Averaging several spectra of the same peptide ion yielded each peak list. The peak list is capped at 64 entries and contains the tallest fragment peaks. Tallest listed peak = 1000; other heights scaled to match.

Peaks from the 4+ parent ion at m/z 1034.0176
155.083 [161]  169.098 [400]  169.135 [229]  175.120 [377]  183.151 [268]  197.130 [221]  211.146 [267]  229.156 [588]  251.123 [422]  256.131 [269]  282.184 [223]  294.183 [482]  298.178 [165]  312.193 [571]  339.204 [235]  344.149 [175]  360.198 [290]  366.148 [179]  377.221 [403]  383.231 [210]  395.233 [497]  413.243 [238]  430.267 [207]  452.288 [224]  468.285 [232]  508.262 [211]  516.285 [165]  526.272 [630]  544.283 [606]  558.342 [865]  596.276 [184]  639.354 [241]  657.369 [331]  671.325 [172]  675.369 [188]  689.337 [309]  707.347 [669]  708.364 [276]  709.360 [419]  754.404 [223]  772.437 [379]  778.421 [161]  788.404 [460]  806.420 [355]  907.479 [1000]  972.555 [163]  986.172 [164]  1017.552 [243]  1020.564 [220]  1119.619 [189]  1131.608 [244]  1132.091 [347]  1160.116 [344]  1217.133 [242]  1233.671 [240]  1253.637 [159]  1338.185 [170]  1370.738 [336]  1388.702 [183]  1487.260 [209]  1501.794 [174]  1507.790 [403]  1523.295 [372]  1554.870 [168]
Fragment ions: 175.12 (y1); 251.12 (a2); 256.13 (internal SPA); 282.18 (internal PAI); 298.18 (internal PVT); 339.20 (internal PAIG); 344.15 (internal VED); 366.15 (b3); 452.29 (internal PAIGI); 558.34 (y5); 754.40 (y13 2+); 907.48 (y8); 1017.55 (y18 2+); 1020.56 (y9); 1119.62 (y10); 1131.61 (y20 2+); 1132.09 (y20 2+ isotope); 1160.12 (y21 2+); 1217.13 (y22 2+); 1233.67 (y11); 1370.74 (y12); 1487.26 (y28 2+); 1507.79 (y13)
Peptide call: MFSPAIGIVEDPVTGN[Deamidated]ANGPMGAWLVHHNVLPHDGNVLR [about even] / MFSPAIGIVEDPVTGNAN[Deamidated]GPMGAWLVHHNVLPHDGNVLR [about even]
The peaks do not settle the modification site.
Source protein: Uncharacterized isomerase YddE (yddE, P37757)
Residues: 212-250

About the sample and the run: The biological material was derived from Escherichia coli. Fragmentation technique: HCD.